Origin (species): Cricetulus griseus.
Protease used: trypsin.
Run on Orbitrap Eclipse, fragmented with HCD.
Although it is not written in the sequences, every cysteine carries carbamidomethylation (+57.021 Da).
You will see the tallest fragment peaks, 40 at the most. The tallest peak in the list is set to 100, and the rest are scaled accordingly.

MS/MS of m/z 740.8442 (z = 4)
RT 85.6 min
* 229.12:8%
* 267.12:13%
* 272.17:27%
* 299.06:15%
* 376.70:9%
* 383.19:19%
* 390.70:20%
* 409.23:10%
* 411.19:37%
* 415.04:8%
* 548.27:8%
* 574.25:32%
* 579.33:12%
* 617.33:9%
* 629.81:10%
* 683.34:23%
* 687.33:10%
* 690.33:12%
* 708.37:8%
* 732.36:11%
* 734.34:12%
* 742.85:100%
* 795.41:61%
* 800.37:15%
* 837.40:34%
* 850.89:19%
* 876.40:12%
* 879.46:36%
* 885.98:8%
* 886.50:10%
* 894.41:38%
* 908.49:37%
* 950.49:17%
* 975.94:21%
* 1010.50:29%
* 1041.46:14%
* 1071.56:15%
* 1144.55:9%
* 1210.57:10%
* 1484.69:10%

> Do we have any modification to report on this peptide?
No modifications to list.

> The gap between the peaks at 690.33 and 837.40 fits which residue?
The step is 147.07; phenylalanine (F) has residue mass 147.07 and matches it.

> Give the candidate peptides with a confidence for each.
{"YKVEYPVMYSTDPENGHIFNCIQR": 0.99}

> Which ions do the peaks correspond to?
229.12: int VE
390.70: b6^2+
629.81: y10^2+
683.34: b5
690.33: y5
734.34: y12-17^2+
742.85: y12^2+
800.37: y13^2+
837.40: y6
850.89: y14^2+
879.46: b7
894.41: y15^2+
950.49: y7
975.94: y16^2+
1010.50: b8
1041.46: y17^2+
1144.55: y9
1484.69: y12